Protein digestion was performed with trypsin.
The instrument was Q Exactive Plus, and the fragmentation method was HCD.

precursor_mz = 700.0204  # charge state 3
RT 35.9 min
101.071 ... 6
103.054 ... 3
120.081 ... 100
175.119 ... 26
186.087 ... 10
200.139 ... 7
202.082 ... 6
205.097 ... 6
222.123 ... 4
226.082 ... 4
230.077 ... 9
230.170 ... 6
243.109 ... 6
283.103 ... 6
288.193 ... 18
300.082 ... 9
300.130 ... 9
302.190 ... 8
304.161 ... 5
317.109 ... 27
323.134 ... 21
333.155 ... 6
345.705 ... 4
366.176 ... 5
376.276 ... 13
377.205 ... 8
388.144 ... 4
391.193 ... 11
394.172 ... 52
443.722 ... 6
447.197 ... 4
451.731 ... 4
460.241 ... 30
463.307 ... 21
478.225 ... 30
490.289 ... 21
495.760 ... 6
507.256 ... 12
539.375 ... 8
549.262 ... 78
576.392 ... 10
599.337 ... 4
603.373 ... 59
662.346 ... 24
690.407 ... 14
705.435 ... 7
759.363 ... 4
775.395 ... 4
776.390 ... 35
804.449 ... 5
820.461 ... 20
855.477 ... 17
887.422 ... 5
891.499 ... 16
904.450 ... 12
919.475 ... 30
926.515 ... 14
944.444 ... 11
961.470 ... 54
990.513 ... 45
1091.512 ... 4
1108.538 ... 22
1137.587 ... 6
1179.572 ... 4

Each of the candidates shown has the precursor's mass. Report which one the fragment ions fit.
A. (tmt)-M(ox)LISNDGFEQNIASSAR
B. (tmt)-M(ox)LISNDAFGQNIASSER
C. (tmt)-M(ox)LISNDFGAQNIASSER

(tmt)-M(ox)LISNDAFGQNIASSER, option B. Matches among the b and y ions: 8 for A, 19 for B and 15 for C.

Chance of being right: 99%
Fragment matches: 175.119 is y1 | 304.161 is y2 | 391.193 is y3 | 478.225 is y4 | 549.262 is y5 | 662.346 is y6 | 776.390 is y7 | 904.450 is y8 | 961.470 is y9 | 1108.538 is y10 | 1179.572 is y11 | 377.205 is b1 | 490.289 is b2 | 603.373 is b3 | 690.407 is b4 | 804.449 is b5 | 919.475 is b6 | 990.513 is b7 | 1137.587 is b8 | 759.363 is y7-NH3 | 887.422 is y8-NH3 | 443.722 is y8-H2O++ | 944.444 is y9-NH3 | 1091.512 is y10-NH3 | 539.375 is b3-CH4SO | 855.477 is b6-CH4SO | 926.515 is b7-CH4SO | 186.087 is int(GQ) | 202.082 is int(SN) | 205.097 is int(FG) | 230.077 is int(ND) | 243.109 is int(QN) | 300.130 is int(GQN) | 317.109 is int(SND) | 333.155 is int(FGQ) | 388.144 is int(SNDA) | 447.197 is int(FGQN) | 101.071 is immonium Q | 120.081 is immonium F | 230.170 is intact tag